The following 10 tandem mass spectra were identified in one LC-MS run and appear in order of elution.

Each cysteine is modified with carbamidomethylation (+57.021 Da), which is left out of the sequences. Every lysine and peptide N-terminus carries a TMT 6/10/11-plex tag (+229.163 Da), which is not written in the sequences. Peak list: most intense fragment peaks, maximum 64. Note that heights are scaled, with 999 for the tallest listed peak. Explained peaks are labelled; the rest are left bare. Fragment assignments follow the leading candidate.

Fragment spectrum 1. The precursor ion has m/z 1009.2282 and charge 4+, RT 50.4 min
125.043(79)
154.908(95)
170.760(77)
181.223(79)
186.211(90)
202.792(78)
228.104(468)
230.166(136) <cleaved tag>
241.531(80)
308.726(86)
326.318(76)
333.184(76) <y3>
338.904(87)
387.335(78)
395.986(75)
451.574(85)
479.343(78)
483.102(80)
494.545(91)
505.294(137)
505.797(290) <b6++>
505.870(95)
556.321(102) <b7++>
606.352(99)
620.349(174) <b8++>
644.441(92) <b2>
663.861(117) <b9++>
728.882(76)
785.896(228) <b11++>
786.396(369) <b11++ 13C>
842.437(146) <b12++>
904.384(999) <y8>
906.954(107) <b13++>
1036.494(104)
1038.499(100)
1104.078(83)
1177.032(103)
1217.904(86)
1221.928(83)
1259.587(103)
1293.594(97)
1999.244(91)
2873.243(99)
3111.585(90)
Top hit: GKPGPDTQSEDIEEEEVKEETDPSEEESAR (90%)
Error: -13.4 ppm; Explained intensity: 47%; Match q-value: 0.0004; Precursor neutral mass: 4032.884 Da; Residues the ladder does not order: G1-K2, P3-D6, E10-D11, E14-D22, P23-E27, S28-R30

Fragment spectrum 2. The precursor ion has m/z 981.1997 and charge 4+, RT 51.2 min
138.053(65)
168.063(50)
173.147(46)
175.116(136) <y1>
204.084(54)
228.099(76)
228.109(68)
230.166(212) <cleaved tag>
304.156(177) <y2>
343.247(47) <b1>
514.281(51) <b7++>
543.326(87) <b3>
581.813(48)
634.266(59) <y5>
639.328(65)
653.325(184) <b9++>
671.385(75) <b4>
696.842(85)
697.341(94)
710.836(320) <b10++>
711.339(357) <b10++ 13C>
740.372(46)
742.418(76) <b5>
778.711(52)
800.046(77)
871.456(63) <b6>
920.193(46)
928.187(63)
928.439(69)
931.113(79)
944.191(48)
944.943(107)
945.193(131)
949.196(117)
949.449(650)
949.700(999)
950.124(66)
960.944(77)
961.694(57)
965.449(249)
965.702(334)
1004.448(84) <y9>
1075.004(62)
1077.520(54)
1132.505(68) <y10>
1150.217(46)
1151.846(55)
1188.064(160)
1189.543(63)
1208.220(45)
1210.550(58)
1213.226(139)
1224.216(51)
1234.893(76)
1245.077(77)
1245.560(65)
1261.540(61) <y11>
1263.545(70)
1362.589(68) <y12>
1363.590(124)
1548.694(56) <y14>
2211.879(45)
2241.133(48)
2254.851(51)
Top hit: LAEQAERYDDM(ox)AACM(ox)KSVTEQGAELSNEER (90%)
Error: -13.6 ppm; Explained intensity: 30%; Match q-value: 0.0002; Precursor neutral mass: 3920.770 Da; Residues the ladder does not order: A2-E3, Y8-D9, M11-K16, S17-V18, G22-L25, S26-E28

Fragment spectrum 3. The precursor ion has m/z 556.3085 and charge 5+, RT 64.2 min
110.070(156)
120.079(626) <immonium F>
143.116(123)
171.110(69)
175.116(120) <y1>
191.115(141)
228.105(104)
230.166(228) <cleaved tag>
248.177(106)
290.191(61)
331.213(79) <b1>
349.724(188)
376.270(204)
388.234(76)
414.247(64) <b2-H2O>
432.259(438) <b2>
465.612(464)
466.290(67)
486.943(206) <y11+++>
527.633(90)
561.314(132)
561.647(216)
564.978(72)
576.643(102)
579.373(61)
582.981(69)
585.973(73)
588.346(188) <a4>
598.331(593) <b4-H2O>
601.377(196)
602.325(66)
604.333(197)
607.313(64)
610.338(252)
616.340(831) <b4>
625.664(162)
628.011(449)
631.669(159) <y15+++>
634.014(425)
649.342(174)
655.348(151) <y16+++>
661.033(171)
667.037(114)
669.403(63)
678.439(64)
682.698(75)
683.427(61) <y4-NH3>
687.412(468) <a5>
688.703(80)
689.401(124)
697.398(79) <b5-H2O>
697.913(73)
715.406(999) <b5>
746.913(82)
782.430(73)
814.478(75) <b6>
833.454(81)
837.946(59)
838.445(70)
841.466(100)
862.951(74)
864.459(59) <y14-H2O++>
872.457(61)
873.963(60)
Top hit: TTPSVVAFTADGERLVGM(ox)PAKR (90%)
Error: -9.0 ppm; Explained intensity: 48%; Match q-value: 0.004; Precursor neutral mass: 2776.506 Da; Residues the ladder does not order: P3-S4, F8-D11, G12-K21

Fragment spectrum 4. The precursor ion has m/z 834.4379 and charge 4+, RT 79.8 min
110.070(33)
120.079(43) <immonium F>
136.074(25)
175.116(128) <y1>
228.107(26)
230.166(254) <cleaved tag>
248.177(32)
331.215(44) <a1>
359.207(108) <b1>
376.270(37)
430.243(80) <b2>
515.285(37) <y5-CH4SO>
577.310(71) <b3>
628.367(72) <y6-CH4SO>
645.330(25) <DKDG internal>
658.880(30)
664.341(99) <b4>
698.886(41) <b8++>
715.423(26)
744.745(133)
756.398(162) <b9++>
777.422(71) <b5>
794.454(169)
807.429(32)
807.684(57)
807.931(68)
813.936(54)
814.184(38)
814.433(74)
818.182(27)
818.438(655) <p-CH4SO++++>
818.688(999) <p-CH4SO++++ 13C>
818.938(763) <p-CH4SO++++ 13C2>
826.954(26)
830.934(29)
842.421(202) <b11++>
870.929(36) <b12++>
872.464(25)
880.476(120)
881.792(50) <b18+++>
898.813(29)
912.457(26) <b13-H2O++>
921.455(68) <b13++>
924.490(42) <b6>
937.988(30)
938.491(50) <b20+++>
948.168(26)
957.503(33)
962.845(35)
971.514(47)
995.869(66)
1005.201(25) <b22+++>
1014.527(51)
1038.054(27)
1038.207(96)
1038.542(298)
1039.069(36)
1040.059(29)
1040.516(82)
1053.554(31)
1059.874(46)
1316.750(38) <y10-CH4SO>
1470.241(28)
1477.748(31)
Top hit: EAFSLFDKDGDGTITTKELGTVM(ox)R (99%)
Error: -15.3 ppm; Explained intensity: 67%; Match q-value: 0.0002; Precursor neutral mass: 3333.722 Da; Residues the ladder does not order: D7-K8, G10-D11, I14-E18, L19-G20, T21-V22

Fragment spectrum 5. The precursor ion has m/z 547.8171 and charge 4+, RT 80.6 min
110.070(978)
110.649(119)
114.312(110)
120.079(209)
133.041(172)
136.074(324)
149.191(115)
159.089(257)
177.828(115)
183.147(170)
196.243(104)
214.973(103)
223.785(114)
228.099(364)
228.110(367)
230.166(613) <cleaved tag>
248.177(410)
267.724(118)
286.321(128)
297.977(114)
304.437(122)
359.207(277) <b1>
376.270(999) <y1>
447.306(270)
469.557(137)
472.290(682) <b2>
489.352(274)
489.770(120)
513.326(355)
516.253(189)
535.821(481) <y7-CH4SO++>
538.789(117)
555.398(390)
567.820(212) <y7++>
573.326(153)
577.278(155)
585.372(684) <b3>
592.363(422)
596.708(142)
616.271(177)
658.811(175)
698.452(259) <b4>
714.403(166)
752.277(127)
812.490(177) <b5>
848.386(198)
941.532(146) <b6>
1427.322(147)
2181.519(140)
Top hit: ELIINEILVM(ox)RENK (99%)
Error: -14.1 ppm; Explained intensity: 35%; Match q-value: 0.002; Precursor neutral mass: 2187.239 Da; Residues the ladder does not order: L8-N13

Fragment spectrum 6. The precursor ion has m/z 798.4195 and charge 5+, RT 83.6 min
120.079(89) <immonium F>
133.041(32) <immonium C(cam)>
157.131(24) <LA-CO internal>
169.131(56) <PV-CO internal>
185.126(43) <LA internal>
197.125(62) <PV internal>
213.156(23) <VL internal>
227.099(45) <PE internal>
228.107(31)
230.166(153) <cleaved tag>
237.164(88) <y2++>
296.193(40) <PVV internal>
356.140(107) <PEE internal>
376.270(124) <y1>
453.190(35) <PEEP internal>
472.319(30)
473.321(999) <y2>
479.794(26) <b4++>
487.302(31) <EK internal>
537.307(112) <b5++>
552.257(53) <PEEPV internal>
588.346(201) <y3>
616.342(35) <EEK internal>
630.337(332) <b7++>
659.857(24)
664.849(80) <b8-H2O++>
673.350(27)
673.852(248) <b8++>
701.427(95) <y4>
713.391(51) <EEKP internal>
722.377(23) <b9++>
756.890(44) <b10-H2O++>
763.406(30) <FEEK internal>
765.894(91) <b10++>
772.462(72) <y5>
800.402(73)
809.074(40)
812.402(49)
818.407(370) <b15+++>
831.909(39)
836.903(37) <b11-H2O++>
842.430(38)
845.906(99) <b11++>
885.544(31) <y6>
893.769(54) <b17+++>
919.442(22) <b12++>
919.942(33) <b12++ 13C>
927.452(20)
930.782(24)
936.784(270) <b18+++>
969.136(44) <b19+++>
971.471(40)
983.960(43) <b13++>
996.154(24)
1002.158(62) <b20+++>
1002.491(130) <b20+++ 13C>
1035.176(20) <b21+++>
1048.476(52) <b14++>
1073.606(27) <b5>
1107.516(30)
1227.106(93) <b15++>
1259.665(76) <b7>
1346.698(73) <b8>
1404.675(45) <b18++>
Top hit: KLEEDADSPSCFEEKPEEPVVLALDPK (99%)
Error: -15.0 ppm; Explained intensity: 91%; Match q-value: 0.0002; Precursor neutral mass: 3987.061 Da; Residues the ladder does not order: K1-E4, A6-D7, P16-E17

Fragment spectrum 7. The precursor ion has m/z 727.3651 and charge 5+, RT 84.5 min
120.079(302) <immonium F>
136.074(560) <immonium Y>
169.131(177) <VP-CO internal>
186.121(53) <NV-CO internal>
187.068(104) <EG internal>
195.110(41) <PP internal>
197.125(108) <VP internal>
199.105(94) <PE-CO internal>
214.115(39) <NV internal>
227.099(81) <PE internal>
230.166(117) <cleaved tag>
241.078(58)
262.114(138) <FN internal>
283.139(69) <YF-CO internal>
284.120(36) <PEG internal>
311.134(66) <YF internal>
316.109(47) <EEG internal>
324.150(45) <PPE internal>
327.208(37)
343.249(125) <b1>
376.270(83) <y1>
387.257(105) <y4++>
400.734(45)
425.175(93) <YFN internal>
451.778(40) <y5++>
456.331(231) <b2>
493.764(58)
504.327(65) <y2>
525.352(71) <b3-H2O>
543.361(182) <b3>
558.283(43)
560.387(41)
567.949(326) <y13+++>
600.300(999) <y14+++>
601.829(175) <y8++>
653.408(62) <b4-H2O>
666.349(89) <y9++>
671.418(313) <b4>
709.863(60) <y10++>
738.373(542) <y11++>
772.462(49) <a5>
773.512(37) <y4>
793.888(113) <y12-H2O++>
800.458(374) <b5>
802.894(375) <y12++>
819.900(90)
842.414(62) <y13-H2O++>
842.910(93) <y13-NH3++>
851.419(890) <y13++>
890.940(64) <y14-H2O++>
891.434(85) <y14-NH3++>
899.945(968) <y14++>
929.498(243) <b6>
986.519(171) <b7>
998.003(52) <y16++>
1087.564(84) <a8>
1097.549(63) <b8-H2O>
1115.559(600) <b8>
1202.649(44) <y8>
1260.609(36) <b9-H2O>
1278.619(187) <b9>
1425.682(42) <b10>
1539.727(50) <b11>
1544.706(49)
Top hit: LLSQEEGEYFNVPVPPEGSEGNEELRQK (99%)
Error: -14.3 ppm; Explained intensity: 96%; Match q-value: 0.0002; Precursor neutral mass: 3631.789 Da; Residues the ladder does not order: P13-V14, G21-E23, L25-R26

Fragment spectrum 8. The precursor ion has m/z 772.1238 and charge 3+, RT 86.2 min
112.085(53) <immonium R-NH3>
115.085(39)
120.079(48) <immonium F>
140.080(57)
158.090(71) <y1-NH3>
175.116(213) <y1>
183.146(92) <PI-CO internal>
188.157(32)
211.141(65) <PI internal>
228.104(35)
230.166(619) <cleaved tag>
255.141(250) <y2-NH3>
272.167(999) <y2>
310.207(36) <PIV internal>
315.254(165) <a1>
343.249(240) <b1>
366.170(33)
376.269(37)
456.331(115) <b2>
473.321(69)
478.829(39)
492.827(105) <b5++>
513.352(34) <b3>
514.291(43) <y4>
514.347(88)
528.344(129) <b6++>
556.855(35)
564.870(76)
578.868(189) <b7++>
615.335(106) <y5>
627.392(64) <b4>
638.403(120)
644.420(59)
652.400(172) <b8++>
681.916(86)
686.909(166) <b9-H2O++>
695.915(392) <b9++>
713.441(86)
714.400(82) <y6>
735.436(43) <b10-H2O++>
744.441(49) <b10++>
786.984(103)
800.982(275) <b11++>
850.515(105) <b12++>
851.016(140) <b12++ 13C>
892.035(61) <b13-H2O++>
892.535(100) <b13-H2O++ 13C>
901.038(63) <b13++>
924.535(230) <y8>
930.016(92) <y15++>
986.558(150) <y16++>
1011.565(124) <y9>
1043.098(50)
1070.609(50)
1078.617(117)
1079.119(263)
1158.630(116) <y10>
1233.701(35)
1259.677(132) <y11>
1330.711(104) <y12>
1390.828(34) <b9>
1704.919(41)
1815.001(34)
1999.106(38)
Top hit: ILGNKATFSPIVTLEPR (99%)
Error: -14.3 ppm; Explained intensity: 79%; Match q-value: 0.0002; Precursor neutral mass: 2313.350 Da; Residues the ladder does not order: L14-E15

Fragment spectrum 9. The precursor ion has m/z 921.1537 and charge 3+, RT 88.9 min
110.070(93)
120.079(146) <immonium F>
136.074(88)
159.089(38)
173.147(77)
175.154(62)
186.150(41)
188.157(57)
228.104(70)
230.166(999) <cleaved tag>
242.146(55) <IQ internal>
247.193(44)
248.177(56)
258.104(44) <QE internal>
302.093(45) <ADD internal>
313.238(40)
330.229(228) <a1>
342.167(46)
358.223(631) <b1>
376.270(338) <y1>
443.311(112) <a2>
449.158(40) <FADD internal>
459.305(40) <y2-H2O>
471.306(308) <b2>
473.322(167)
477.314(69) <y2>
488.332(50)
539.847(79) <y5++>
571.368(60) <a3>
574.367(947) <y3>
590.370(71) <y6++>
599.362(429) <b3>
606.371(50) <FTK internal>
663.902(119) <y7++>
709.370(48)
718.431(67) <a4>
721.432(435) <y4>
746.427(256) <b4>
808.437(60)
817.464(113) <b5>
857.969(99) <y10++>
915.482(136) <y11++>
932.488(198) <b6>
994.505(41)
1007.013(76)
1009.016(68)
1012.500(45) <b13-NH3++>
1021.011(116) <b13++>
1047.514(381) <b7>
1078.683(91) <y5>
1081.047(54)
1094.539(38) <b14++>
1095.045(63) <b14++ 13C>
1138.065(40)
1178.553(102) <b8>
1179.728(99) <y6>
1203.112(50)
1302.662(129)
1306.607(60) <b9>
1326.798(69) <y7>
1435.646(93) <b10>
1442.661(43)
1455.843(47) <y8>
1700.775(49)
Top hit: QIQFADDMQEFTKFPTK (99%)
Error: -13.5 ppm; Explained intensity: 82%; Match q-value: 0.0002; Precursor neutral mass: 2760.439 Da; Residues the ladder does not order: none

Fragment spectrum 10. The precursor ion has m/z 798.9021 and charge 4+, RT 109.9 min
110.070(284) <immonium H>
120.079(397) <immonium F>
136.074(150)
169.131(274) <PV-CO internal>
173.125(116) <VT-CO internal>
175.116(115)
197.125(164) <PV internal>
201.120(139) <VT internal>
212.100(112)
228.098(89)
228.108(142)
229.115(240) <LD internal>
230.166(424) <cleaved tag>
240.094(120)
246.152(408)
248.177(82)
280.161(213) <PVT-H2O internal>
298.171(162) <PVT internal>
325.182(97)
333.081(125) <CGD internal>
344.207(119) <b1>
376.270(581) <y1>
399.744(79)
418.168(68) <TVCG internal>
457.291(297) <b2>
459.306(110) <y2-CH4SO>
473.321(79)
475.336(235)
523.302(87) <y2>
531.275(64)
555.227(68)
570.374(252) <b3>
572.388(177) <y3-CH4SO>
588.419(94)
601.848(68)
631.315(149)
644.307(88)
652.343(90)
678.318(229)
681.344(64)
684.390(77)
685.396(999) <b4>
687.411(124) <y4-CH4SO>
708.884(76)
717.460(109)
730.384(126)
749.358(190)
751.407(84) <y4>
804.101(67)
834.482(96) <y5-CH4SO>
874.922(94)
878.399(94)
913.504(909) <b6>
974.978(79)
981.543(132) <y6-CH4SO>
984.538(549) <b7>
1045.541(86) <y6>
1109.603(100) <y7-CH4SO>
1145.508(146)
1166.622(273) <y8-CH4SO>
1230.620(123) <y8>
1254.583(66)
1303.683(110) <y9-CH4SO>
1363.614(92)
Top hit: NLLDIDAPVTVCGDIHGQFFDLM(ox)K (90%)
Error: -19.0 ppm; Explained intensity: 67%; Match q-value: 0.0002; Precursor neutral mass: 3191.579 Da; Residues the ladder does not order: I5-D6, P8-H16, G17-Q18, D21-L22

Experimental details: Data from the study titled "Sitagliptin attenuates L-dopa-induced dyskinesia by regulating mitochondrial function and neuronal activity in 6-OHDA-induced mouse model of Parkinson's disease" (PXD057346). Biological source: Mus musculus. Sample details: run type: fraction series; material: striatum; mixed conditions: vehicle + L-dopa and sitagliptin + L-dopa; fraction: fraction 11. For digestion, trypsin was used. Data were collected with HCD fragmentation on Orbitrap Exploris 240.